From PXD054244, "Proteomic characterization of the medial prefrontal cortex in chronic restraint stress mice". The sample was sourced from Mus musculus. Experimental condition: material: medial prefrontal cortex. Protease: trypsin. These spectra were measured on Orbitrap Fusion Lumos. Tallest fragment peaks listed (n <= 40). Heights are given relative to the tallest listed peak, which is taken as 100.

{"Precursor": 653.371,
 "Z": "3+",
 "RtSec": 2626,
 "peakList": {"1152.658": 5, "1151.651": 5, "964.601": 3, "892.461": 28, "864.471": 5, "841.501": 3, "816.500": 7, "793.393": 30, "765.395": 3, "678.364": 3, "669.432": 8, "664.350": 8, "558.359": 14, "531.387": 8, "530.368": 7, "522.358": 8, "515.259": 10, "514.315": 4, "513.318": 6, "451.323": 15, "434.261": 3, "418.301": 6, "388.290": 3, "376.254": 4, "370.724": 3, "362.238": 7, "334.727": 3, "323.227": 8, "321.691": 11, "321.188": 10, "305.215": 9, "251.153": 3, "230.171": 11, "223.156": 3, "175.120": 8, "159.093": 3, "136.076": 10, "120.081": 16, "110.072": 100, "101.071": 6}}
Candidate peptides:
  [TMTpro]-ETEEVHLFFAK[TMTpro] (99%)
Modified residues: a TMTpro tag on the N-terminus and a TMTpro tag on K11 | Chemical formula: C79[13C]14H142N16[15N]4O25 | Backbone bonds with an ion: 9 of 10 | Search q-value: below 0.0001 | From protein: Rho guanine nucleotide exchange factor 9 (Arhgef9, Q3UTH8) | Position in protein: 398-408 | Organism: Mus musculus | Measured neutral mass: 1957.091 Da
Marked peaks: 110.072 is immonium H, 120.081 is immonium F, 223.156 is internal-HL-CO, 251.153 is internal-HL, 305.215 is tag ion, 434.261 is b1, 451.323 is y1, 515.259 is b6(2+), 522.358 is y2, 664.350 is b3, 669.432 is y3, 765.395 is a4, 793.393 is b4, 816.500 is y4, 864.471 is a5, 892.461 is b5